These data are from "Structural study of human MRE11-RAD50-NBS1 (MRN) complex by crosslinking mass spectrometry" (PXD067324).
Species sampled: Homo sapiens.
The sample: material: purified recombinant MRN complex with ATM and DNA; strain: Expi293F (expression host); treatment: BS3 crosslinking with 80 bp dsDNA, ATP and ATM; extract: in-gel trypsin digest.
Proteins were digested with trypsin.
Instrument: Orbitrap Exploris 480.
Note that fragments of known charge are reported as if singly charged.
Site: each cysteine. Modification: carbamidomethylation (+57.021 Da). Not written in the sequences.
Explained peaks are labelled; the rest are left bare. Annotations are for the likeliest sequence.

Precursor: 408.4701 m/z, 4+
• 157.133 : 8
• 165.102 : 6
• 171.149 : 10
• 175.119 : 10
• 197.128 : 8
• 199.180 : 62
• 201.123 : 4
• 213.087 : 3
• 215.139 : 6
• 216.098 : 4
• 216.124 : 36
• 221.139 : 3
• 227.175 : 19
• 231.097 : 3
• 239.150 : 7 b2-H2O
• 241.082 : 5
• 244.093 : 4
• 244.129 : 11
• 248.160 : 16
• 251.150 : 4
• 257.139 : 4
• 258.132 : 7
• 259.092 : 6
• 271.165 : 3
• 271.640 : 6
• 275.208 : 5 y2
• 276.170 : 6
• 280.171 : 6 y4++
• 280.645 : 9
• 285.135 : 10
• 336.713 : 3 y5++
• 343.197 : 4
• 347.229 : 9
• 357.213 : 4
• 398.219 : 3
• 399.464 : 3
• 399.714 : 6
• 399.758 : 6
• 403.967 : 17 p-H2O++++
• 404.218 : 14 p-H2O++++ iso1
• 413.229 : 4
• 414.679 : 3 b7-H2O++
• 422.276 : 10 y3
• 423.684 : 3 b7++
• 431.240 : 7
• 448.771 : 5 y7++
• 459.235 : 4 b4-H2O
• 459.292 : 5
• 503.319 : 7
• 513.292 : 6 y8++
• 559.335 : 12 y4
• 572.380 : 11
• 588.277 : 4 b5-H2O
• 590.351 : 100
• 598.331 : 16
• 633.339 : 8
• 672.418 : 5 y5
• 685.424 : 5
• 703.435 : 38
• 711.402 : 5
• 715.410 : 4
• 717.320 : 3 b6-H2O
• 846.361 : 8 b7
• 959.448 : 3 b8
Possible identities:
* QKGYEEE[-18.0106]IIHFKK (0.80)
* QKGYEE[-18.0106]EIIHFKK (0.05)
The site of the modification is ambiguous.
Protein: DNA repair protein RAD50 (RAD50, Q92878); Neutral mass: 1629.851 Da